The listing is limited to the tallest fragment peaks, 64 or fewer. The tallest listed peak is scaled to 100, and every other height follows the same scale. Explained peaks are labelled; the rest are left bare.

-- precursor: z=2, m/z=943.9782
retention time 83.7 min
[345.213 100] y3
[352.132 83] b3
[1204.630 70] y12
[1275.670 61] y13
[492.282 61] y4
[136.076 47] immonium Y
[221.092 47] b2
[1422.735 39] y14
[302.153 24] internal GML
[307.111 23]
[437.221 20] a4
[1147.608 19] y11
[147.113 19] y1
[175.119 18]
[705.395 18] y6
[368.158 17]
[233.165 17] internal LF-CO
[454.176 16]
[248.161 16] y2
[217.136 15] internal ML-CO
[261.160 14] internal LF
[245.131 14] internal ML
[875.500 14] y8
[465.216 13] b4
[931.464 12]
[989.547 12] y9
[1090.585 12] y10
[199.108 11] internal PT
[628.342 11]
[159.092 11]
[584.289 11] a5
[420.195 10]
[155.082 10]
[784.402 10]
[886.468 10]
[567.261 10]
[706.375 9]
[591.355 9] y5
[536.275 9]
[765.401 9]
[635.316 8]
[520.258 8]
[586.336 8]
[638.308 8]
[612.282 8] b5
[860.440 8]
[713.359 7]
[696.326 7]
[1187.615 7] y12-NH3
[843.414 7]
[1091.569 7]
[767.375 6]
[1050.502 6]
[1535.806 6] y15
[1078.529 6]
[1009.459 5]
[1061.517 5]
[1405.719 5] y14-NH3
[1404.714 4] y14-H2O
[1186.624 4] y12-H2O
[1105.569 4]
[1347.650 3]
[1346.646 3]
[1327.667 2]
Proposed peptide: YGMLFAGGTNGLNVFPTK
ID confidence: near certain, 99%
PTMs: none
Molecular formula: C87H131N21O24S
Calculated mass: 1885.9397 Da
Bond coverage: 15 of 17
Organism: Mus musculus
Residues whose order the peaks leave open: Y1-G2, G11-L12

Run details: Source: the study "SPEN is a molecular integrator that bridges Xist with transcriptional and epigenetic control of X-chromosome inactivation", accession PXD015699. The material is from Mus musculus. Enzymatic digestion was performed using trypsin. Fragmentation: HCD; instrument: Q Exactive HF-X.